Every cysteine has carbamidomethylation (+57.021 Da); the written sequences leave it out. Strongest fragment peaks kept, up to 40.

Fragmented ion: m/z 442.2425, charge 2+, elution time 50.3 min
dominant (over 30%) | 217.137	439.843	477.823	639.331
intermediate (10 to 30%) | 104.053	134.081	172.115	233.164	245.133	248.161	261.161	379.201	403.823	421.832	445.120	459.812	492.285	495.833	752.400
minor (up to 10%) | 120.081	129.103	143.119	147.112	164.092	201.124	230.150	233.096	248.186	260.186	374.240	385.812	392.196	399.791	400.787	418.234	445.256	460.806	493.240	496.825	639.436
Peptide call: MIFLMTK
Confidence in the match: very strong, 99%
Theoretical neutral mass: 882.4707 Da; Explained intensity: 42%; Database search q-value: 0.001; Source protein: Transcriptional regulator GadE (gadE, P63206); Taxon: Escherichia coli; Precursor neutral mass: 882.470 Da; Order not shown by the fragments: M1-I2
Peak annotations: y1 (147.112), y2 (248.161), y3 (379.201), y4 (492.285), b2 (245.133), b3 (392.196), y1-H2O (129.103), y2-H2O (230.150), a2 (217.137), internal MT (233.096), internal IF-CO (233.164), internal IF (261.161), internal IFL (374.240), internal FLMT (493.240), immonium M (104.053), immonium F (120.081)

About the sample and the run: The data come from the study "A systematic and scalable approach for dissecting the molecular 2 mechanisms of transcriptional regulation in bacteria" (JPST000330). Sample from Escherichia coli. The protein sample was treated with trypsin for digestion. The peptide ions were fragmented by HCD; the mass spectrometer was LTQ Orbitrap Elite.